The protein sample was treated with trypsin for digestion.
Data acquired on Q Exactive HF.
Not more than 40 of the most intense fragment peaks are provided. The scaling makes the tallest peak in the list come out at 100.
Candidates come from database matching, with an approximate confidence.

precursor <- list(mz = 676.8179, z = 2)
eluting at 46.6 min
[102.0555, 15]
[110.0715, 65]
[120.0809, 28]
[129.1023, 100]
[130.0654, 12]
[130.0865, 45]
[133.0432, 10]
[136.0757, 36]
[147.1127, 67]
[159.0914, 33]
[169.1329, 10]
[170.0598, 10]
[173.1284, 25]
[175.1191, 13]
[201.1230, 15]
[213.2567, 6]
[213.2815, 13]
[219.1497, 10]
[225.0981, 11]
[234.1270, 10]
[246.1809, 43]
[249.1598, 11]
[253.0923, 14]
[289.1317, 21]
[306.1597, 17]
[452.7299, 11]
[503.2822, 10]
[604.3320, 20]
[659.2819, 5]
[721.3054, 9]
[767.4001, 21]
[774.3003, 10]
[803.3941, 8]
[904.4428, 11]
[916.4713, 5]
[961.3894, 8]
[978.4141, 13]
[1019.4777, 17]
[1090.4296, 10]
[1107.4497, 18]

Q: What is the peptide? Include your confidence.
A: WFDHYTGAEVK, probability 99%

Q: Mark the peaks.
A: [(147.1127, "y1"), (246.1809, "y2"), (503.2822, "y5"), (604.3320, "y6"), (767.4001, "y7"), (904.4428, "y8"), (452.7299, "y8^2"), (1019.4777, "y9"), (978.4141, "b8"), (1107.4497, "b9"), (129.1023, "y1-H2O"), (130.0865, "y1-NH3"), (306.1597, "a2"), (225.0981, "internal DH-CO"), (253.0923, "internal DH"), (102.0555, "Imm-E"), (110.0715, "Imm-H"), (120.0809, "Imm-F"), (136.0757, "Imm-Y"), (159.0914, "Imm-W")]

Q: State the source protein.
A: Maltase (DPMN_083432, A0A9D3Y8W0), residues 2659 to 2669.

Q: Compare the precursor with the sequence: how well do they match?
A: Since the calculated m/z is 676.8171, the error works out to +1.1 ppm.